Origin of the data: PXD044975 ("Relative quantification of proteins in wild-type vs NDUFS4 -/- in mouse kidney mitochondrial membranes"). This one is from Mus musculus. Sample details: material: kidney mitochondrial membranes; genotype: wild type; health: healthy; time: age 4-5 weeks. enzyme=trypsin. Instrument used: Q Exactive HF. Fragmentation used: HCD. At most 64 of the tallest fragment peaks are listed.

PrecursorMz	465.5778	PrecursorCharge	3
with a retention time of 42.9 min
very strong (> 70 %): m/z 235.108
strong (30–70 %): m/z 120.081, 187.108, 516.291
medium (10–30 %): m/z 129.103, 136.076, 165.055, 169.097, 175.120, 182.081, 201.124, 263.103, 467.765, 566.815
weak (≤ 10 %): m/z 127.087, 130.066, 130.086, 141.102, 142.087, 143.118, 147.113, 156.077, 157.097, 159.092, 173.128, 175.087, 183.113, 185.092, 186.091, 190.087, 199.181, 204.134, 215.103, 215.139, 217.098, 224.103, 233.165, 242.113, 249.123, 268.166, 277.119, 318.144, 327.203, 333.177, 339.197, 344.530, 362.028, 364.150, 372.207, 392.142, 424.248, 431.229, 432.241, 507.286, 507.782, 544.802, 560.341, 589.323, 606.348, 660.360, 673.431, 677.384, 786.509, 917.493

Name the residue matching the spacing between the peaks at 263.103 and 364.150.
With a residue mass of 101.048, threonine (T) matches the gap of 101.047.

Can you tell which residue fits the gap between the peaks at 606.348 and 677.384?
The observed gap, 71.036, agrees with the residue mass of alanine (A), 71.037.

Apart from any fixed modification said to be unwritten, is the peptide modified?
No, none.

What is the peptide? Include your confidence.
DFTPSGIAGAFRR, high, 99%

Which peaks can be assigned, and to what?
120.081 -> F immonium, 157.097 -> internal PS-28, 175.120 -> y1, 185.092 -> internal PS, 224.103 -> internal PSG-18, 235.108 -> a2, 242.113 -> internal PSG, 249.123 -> internal FT, 263.103 -> b2, 339.197 -> y6(2+), 344.530 -> y10(3+), 364.150 -> b3, 424.248 -> y8(2+), 467.765 -> y9(2+), 507.286 -> y10-18(2+), 507.782 -> y10-17(2+), 516.291 -> y10(2+), 566.815 -> y11(2+), 589.323 -> y5-17, 606.348 -> y5, 660.360 -> y6-17, 677.384 -> y6, 917.493 -> y9-17